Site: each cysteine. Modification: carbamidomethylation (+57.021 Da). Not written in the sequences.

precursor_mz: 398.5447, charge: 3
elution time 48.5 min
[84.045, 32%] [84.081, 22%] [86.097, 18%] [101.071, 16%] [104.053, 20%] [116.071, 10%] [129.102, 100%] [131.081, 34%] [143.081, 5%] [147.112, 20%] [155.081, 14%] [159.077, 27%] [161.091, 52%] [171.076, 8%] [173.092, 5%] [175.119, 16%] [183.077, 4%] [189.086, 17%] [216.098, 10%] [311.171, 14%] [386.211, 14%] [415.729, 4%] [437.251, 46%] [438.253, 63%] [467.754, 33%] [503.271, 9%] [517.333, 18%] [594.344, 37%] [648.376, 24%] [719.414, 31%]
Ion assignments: y1 +K (147.11), y4 +ELK (517.33), y5 +M (648.38), y6 +A (719.41), y8(2+) +SQ (467.75), y9(2+) +A (503.27), b2 +TS (189.09), y1-H2O (129.10), y7-NH3(2+) (415.73), b2-H2O (171.08), a2 (161.09), Imm-E-H2O (84.05), Imm-K-NH3 (84.08), Imm-L/I (86.10), Imm-Q (101.07), Imm-M (104.05)
Proposed peptide: TSASQAMELKK, probability 99%
Monoisotopic mass: 1192.6122 Da
Mass error: +0.1 ppm
Bond coverage: 6 of 10
Neutral mass: 1192.612 Da
Residues the ladder does not order: T1-S2, S4-Q5, E8-K10

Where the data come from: Species sampled: Pseudomonas putida KT2440. Conditions of this sample: strain: PaW85 (KT2440 isogenic); material: whole cells; genotype: truA deletion; medium: M9 glucose + casamino acids; time: mid-log phase. Proteins were cut into peptides with trypsin. The data come from LTQ Orbitrap XL.